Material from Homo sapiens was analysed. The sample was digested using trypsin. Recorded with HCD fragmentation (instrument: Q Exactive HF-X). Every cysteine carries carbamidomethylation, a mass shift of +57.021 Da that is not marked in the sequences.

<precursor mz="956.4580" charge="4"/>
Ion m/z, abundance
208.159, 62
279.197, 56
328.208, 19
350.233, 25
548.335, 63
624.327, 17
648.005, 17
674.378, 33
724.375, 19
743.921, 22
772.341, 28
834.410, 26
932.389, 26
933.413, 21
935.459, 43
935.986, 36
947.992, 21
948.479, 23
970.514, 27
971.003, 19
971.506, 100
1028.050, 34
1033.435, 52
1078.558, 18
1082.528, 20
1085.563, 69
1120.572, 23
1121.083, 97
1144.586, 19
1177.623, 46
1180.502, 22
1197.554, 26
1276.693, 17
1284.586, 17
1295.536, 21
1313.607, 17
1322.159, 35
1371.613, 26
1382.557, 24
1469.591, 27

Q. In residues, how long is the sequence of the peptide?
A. 38 amino acid residues.

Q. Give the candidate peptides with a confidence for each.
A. K(+4.03)EGITGPPADSSK(+4.03)PIGPDDAIDALSSDFTCGS(+79.97)PTAAGK(+4.03) (confidence 99%)

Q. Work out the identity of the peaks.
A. 208.159 -> y2, 279.197 -> y3, 350.233 -> y4, 548.335 -> y6, 624.327 -> b19^3, 648.005 -> b20^3, 674.378 -> y8-98, 743.921 -> b15^2, 834.410 -> y9-98, 932.389 -> y9, 935.459 -> y10-98, 935.986 -> b19^2, 970.514 -> b10, 971.506 -> b20^2, 1028.050 -> b21^2, 1033.435 -> y10, 1082.528 -> y11-98, 1085.563 -> b22^2, 1121.083 -> b23^2, 1144.586 -> b12, 1177.623 -> b24^2, 1180.502 -> y11, 1197.554 -> y12-98, 1276.693 -> b13, 1284.586 -> y13-98, 1295.536 -> y12, 1322.159 -> b27^2, 1371.613 -> y14-98, 1382.557 -> y13, 1469.591 -> y14

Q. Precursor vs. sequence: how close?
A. The calculated m/z equals 956.4597; accordingly, the error equals -1.8 ppm.

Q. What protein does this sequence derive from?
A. Calpastatin (CAST, P20810), residues 212 to 249.

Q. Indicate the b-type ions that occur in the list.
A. b10, b12, b13, b15, b19, b20, b21, b22, b23, b24 and b27.